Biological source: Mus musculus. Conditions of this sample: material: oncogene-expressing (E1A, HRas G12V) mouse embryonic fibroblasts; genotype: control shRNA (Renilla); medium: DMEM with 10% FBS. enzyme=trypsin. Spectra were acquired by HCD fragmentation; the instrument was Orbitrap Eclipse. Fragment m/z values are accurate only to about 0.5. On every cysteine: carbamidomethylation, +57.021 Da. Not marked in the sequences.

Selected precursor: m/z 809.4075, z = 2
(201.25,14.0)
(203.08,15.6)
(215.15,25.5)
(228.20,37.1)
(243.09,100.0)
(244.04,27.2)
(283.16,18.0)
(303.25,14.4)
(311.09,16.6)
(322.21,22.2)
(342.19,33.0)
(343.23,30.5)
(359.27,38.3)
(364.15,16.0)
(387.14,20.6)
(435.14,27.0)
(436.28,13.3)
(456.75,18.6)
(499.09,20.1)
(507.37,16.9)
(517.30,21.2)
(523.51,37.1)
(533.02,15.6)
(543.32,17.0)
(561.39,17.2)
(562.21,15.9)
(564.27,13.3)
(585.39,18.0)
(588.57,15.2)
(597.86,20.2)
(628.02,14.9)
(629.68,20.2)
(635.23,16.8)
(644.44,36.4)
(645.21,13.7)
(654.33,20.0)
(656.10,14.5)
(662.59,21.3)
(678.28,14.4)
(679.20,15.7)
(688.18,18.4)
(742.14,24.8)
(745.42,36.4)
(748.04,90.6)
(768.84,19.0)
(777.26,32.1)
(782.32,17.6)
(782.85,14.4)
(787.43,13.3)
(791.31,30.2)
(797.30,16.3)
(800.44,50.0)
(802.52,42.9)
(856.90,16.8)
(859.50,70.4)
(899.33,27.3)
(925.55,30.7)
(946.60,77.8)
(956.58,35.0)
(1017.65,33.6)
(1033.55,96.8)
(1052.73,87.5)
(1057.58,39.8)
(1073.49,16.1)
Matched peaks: {"y2": 203.08, "a2": 215.15, "b2": 243.09, "b3": 342.19, "y3": 359.27, "y11^2": 517.30, "y5": 543.32, "b5": 585.39, "y6": 644.44, "b6-H2O": 654.33, "y7": 745.42, "parent-H2O^2": 800.44, "y8": 802.52, "y9": 859.50, "y10": 946.60, "y11": 1033.55}
Candidate sequences:
1. IEVQDSSGGTTALRPS, 99%
Formula: C66H112N20O27 | Monoisotopic mass: 1616.8006 Da | Intensity explained: 38% | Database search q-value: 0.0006 | From protein: DNA damage-binding protein 1 (Ddb1, Q3U1J4) | Residues: 740-755 | Neutral mass: 1616.800 Da | Specificity: one end was not made by the enzyme